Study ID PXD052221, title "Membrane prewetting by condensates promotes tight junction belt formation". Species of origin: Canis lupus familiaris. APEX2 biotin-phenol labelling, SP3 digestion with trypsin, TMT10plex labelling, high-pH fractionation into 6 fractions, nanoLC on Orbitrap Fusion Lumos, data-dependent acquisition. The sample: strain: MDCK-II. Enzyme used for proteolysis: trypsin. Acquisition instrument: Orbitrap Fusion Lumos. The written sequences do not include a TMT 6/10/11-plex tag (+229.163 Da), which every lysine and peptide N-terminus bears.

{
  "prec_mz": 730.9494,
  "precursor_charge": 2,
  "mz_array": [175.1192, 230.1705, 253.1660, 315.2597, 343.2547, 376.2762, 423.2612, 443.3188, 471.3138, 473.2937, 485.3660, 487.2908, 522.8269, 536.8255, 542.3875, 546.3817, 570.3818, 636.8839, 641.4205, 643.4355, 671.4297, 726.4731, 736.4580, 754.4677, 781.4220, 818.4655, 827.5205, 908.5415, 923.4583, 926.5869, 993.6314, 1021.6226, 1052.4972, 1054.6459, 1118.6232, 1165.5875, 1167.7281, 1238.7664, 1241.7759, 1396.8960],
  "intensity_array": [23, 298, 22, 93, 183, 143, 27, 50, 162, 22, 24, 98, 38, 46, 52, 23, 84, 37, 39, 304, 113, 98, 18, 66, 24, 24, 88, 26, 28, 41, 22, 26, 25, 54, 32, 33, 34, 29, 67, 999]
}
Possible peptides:
1. LQVTM[Oxidation]PGIK (confidence 99%)
Modifications: oxidation on M5; Molecular formula: C60[13C]8H119N13[15N]2O17S; Intensity explained: 53%; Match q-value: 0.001; Source protein: AHNAK nucleoprotein (AHNAK, A0A8C0MJ24); Residues: 246-254; Taxon: Canis lupus; Precursor neutral mass: 1459.884 Da; Order not fixed by the main ion series: G7-I8
Peak annotations:
- whole tag, 230.1705
- a1, 315.2597
- b1, 343.2547
- y1, 376.2762
- a2, 443.3188
- b2, 471.3138
- a3, 542.3875
- y3, 546.3817
- b3, 570.3818
- y4, 643.4355
- b4, 671.4297
- y5-64, 726.4731
- b5-64, 754.4677
- b5, 818.4655
- y6-64, 827.5205
- b7-64, 908.5415
- y7-64, 926.5869
- b8-64, 1021.6226
- y8-64, 1054.6459